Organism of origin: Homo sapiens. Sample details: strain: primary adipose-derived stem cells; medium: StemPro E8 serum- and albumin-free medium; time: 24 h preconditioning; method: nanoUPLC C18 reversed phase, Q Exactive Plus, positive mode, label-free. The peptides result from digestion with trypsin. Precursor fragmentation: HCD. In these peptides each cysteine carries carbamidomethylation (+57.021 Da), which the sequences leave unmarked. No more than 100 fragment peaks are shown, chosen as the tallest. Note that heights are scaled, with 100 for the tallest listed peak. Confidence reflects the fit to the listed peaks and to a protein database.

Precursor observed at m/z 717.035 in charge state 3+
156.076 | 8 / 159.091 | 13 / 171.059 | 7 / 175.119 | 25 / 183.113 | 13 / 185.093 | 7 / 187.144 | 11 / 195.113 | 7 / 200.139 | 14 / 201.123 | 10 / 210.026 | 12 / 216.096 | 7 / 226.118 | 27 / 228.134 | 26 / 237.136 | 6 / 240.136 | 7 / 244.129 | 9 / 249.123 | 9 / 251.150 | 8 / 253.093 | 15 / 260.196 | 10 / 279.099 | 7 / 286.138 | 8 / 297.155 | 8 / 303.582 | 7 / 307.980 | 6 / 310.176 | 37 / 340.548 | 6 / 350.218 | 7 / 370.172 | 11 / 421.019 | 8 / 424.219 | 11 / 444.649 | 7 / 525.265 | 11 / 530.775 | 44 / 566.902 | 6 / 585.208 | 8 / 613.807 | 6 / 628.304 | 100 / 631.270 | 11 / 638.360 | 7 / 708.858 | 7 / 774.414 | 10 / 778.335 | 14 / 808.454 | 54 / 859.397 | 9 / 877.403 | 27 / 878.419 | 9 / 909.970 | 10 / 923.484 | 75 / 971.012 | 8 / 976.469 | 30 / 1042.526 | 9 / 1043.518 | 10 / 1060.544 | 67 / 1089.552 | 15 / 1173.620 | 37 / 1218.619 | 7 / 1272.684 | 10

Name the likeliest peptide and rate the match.
SDKGNEFVVIHN(deam)GIITNYK
P(correct): 99%

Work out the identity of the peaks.
y2	310.176
y3	424.219
y4	525.265
y5	638.360
y7	808.454
y8	923.484
y9	1060.544
y9^2	530.775
y10	1173.620
y11	1272.684
y16^2	909.970
b6	631.270
b7	778.335
b8	877.403
b9	976.469
b10	1089.552
b11^2	613.807
y9-H2O	1042.526
y9-NH3	1043.518
b4-H2O	370.172
b8-H2O	859.397
int TN	216.096
int DK	244.129
int IH	251.150
int HN(deam)	253.093
int N(deam)GI	286.138
int VIH	350.218

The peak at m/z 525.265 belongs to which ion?
At m/z 525.265: y4, corresponding to the last 4 residues (TNYK), charge 1+.

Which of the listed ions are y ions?
y2, y3, y4, y5, y7, y8, y9, y10, y11 and y16.